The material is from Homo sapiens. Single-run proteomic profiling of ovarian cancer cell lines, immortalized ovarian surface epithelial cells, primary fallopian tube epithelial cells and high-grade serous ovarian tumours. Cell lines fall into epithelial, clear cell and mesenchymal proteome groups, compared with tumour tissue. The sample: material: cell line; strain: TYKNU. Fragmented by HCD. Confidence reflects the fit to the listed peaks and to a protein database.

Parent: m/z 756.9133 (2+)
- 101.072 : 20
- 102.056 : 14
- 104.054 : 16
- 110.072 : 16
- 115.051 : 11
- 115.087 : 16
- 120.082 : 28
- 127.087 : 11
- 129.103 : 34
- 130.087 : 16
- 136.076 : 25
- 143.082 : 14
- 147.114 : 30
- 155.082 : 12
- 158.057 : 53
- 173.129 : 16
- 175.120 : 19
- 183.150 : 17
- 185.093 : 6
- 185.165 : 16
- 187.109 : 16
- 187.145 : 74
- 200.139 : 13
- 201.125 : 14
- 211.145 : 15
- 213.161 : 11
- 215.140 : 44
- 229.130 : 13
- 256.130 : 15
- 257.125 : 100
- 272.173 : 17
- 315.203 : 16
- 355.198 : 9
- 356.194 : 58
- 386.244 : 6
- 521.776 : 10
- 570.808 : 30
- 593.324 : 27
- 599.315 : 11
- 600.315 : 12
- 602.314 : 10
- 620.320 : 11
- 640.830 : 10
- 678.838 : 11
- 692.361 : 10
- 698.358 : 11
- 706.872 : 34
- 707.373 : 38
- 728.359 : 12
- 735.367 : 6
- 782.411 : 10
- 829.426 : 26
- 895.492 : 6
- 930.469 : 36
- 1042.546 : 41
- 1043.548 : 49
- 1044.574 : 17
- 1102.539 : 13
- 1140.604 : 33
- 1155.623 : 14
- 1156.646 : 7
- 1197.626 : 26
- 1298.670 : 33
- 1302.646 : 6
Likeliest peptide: TLTGPLTTQYVYR, 99%
PTMs: none
Formula: C69H109N17O21
Calculated monoisotopic mass: 1511.7984 Da
Precursor mass error: +9.0 ppm
Matched intensity: 36%
Protein: Lysosomal proton-coupled steroid conjugate and bile acid symporter SLC46A3 (SLC46A3, Q7Z3Q1)
Species: Homo sapiens
Order taken from the database: T1-L2, Y10-Y12
Peak assignments:
- 101.072 : 20 [Imm-Q]
- 102.056 : 14 [n/a]
- 104.054 : 16 [n/a]
- 110.072 : 16 [n/a]
- 115.051 : 11 [n/a]
- 115.087 : 16 [n/a]
- 120.082 : 28 [n/a]
- 127.087 : 11 [n/a]
- 129.103 : 34 [n/a]
- 130.087 : 16 [n/a]
- 136.076 : 25 [Imm-Y]
- 143.082 : 14 [n/a]
- 147.114 : 30 [n/a]
- 155.082 : 12 [n/a]
- 158.057 : 53 [n/a]
- 173.129 : 16 [n/a]
- 175.120 : 19 [y(1)]
- 183.150 : 17 [n/a]
- 185.093 : 6 [n/a]
- 185.165 : 16 [n/a]
- 187.109 : 16 [n/a]
- 187.145 : 74 [a(2)]
- 200.139 : 13 [n/a]
- 201.125 : 14 [n/a]
- 211.145 : 15 [n/a]
- 213.161 : 11 [n/a]
- 215.140 : 44 [b(2)]
- 229.130 : 13 [n/a]
- 256.130 : 15 [int(TGP)]
- 257.125 : 100 [n/a]
- 272.173 : 17 [n/a]
- 315.203 : 16 [n/a]
- 355.198 : 9 [b(4)-18]
- 356.194 : 58 [n/a]
- 386.244 : 6 [n/a]
- 521.776 : 10 [n/a]
- 570.808 : 30 [y(9)^2]
- 593.324 : 27 [n/a]
- 599.315 : 11 [y(10)^2]
- 600.315 : 12 [y(4)]
- 602.314 : 10 [n/a]
- 620.320 : 11 [n/a]
- 640.830 : 10 [y(11)-18^2]
- 678.838 : 11 [n/a]
- 692.361 : 10 [n/a]
- 698.358 : 11 [n/a]
- 706.872 : 34 [n/a]
- 707.373 : 38 [n/a]
- 728.359 : 12 [y(5)]
- 735.367 : 6 [n/a]
- 782.411 : 10 [n/a]
- 829.426 : 26 [y(6)]
- 895.492 : 6 [b(9)-18]
- 930.469 : 36 [y(7)]
- 1042.546 : 41 [n/a]
- 1043.548 : 49 [y(8)]
- 1044.574 : 17 [n/a]
- 1102.539 : 13 [n/a]
- 1140.604 : 33 [y(9)]
- 1155.623 : 14 [n/a]
- 1156.646 : 7 [n/a]
- 1197.626 : 26 [y(10)]
- 1298.670 : 33 [y(11)]
- 1302.646 : 6 [n/a]